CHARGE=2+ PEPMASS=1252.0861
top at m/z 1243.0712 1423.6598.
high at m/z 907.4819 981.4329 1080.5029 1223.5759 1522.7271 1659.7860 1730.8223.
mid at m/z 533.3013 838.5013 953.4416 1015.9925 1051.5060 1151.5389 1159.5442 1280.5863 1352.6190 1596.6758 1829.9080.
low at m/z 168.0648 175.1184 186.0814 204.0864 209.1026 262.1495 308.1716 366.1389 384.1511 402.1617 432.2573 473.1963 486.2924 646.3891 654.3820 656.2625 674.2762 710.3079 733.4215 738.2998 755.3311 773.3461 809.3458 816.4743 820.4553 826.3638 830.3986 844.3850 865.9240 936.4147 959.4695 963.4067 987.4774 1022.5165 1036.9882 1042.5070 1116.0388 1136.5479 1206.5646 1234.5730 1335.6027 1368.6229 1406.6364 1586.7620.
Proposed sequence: ANSEAGGSVAHVAESNDSSSLTGISR (99%)
Elemental formula: C99H163N33O43; Calculated monoisotopic mass: 2502.1583 Da; Intensity explained: 89%; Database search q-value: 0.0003; Observed mass: 2502.158 Da; Stretches of unproven order: A1-N2, G7-S8, G23-I24
Matched peaks: 175.1184 [y1], 209.1026 [internal AH], 262.1495 [y2], 308.1716 [internal VAH], 384.1511 [b4-H2O], 402.1617 [b4], 432.2573 [y4], 473.1963 [b5], 533.3013 [y5], 646.3891 [y6], 656.2625 [b8-H2O], 674.2762 [b8], 733.4215 [y7], 755.3311 [b9-H2O], 773.3461 [b9], 820.4553 [y8], 826.3638 [b10-H2O], 830.3986 [y16++], 844.3850 [b10], 865.9240 [y17++], 907.4819 [y9], 953.4416 [a11], 981.4329 [b11], 987.4774 [y20++], 1015.9925 [y21++], 1022.5165 [y10], 1042.5070 [y22-H2O++], 1051.5060 [y22++], 1080.5029 [b12], 1116.0388 [y23++], 1136.5479 [y11], 1151.5389 [b13], 1159.5442 [y24++], 1206.5646 [y12-NH3], 1223.5759 [y12], 1243.0712 [precursor-H2O++], 1280.5863 [b14], 1335.6027 [y13-NH3], 1352.6190 [y13], 1406.6364 [y14-NH3], 1423.6598 [y14], 1522.7271 [y15], 1596.6758 [b17], 1659.7860 [y16], 1730.8223 [y17], 1829.9080 [y18]

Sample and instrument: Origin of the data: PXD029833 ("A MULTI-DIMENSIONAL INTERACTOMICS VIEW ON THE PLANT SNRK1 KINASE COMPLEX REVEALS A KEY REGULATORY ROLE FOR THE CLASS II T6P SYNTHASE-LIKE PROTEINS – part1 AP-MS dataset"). Organism(s): Arabidopsis thaliana. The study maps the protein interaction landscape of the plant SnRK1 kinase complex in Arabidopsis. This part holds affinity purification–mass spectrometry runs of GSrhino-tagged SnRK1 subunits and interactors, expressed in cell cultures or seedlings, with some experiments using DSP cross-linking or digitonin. Digestion protease: trypsin.